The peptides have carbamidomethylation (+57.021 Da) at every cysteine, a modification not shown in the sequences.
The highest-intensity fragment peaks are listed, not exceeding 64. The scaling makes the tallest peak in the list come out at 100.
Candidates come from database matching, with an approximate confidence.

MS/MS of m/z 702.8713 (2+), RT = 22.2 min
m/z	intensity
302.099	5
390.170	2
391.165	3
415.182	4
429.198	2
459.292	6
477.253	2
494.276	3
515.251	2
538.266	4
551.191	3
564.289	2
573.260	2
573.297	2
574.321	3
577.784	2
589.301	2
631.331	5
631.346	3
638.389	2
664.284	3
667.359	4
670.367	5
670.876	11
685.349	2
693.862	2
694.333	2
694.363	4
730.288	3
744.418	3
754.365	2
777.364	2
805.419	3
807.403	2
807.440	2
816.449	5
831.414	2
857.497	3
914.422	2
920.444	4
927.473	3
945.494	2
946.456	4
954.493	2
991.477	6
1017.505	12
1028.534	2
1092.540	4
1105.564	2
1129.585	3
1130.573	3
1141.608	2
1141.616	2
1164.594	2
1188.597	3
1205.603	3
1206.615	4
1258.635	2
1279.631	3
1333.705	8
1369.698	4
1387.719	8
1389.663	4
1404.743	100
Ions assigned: 459.292 = y4, 574.321 = y5, 816.449 = y7, 945.494 = y8, 1092.540 = y9, 1205.603 = y10, 1333.705 = y11, 667.359 = y11 2+, 589.301 = b5, 831.414 = b7, 946.456 = b8, 1017.505 = b9, 1130.573 = b10, 1258.635 = b11, 927.473 = y8-H2O, 1028.534 = y9-CH4SO, 1141.608 = y10-CH4SO, 1188.597 = y10-NH3, 638.389 = b6-CH4SO, 685.349 = b6-NH3, 670.876 = precursor-CH4SO 2+, 693.862 = precursor-H2O 2+, 694.363 = precursor-NH3 2+, 1404.743 = precursor, 390.170 = internal LM(ox)E, 429.198 = internal LEDA, 1206.615 = y10 13C
Top hit: AKLM(ox)ELEDALQK
Conf.: secure, 99%
Molecular formula: C60H105N15O21S; Monoisotopic mass: 1403.7330 Da; Cleavages seen: 10 of 11; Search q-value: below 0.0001; From protein: Keratin, type II cytoskeletal 75 (Krt75, Q8BGZ7); Organism: Mus musculus; Precursor neutral mass: 1403.728 Da; Stretches of unproven order: L6-E7

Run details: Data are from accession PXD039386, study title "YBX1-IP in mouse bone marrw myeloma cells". Sample organism: Mus musculus. Proteins interacting with YBX1 were immunoprecipitated from total lysate of mouse bone marrow myeloma cells using a YBX1 antibody and identified by mass spectrometry. The sample: material: bone marrow myeloma cells; treatment: immunoprecipitation with anti-YBX1 antibody; extract: YBX1 immunoprecipitate, in-gel trypsin digest. Enzyme: trypsin. The peptide ions were fragmented by CID; the mass spectrometer was Q Exactive HF.